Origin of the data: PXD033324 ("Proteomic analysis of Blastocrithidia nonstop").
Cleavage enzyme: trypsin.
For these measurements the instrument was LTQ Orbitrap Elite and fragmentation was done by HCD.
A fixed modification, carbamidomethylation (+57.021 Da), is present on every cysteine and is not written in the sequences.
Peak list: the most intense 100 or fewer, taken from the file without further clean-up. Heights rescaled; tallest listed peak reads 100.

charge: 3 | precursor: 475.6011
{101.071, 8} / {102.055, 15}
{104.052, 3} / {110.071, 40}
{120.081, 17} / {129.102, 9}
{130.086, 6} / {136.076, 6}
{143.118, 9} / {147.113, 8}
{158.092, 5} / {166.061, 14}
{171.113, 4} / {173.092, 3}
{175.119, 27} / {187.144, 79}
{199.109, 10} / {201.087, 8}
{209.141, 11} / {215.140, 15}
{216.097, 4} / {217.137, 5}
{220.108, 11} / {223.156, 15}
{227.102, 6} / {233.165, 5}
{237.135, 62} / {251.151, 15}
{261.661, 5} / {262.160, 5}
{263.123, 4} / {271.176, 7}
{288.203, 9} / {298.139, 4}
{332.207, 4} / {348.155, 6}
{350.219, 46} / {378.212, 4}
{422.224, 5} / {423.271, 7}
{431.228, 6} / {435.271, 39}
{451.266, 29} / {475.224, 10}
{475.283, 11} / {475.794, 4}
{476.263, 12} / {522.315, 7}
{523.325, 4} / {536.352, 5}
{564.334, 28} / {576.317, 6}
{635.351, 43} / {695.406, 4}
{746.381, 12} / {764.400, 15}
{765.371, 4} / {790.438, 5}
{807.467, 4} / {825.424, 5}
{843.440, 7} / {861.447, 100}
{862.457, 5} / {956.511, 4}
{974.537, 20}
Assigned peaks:
175.12 → y1
288.20 → y2
435.27 → y3
635.35 → y5
764.40 → y6
861.45 → y7
431.23 → y7^2
974.54 → y8
215.14 → b2
451.27 → b4
158.09 → y1-NH3
271.18 → y2-NH3
746.38 → y6-H2O
843.44 → y7-H2O
422.22 → y7-H2O^2
187.14 → a2
423.27 → a4
173.09 → internal-EA-CO
199.11 → internal-PE-CO
201.09 → internal-EA
209.14 → internal-VH-CO
223.16 → internal-HI-CO
227.10 → internal-PE
237.14 → internal-VH
251.15 → internal-HI
298.14 → internal-PEA
348.16 → internal-AEF
350.22 → internal-LVH
102.06 → imm E
110.07 → imm H
120.08 → imm F
862.46 → y7 13C
First choice: TLVHIPEAEFIR - 0.99
Modified residues: none
Formula: C66H105N17O18
Calculated mass: 1423.7823 Da
Mass error: -0.6 ppm
Backbone bonds with an ion: 8 of 11
Residues the ladder does not order: T1-L2, V3-H4, A8-E9